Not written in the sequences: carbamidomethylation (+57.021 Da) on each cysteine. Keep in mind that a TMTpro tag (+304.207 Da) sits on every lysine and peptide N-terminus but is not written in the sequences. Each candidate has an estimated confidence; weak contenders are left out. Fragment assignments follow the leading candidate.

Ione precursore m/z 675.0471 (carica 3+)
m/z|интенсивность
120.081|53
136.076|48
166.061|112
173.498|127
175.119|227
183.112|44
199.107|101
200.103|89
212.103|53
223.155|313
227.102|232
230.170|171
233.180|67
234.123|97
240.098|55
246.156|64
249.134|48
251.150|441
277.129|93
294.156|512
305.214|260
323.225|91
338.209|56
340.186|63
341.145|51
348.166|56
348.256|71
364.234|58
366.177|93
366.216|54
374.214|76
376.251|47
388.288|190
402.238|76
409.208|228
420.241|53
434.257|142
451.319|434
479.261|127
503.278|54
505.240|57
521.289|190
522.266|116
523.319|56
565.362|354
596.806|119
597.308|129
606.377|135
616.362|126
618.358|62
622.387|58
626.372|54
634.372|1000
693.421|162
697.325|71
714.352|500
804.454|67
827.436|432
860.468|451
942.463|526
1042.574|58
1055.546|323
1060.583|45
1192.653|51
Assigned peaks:
| m/z | ion |
|---|---|
| 451.319 | y1+ |
| 565.362 | y2+ |
| 693.421 | y3+ |
| 434.257 | b1+ |
| 521.289 | b2+ |
| 634.372 | b3+ |
| 860.468 | b5+ |
| 1060.583 | b7+ |
| 804.454 | y4-NH3+ |
| 503.278 | b2-H2O+ |
| 616.362 | b3-H2O+ |
| 1042.574 | b7-H2O+ |
| 606.377 | a3+ |
| 340.186 | internal LPE |
| 305.214 | intact tag |
Call: ESLPELSAAQQNK (0.99)
PTMs: only the fixed ones
Elemental formula: C75[13C]14H149N19[15N]4O29
Calculated mass: 2022.1243 Da
Share of listed intensity explained: 34%
Bond coverage: 8 of 12
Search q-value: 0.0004

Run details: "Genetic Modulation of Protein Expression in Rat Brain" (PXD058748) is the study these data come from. The sample was prepared from Rattus norvegicus. The sample was digested using trypsin. The fragmentation method was HCD, and the measurements were made on Orbitrap Fusion.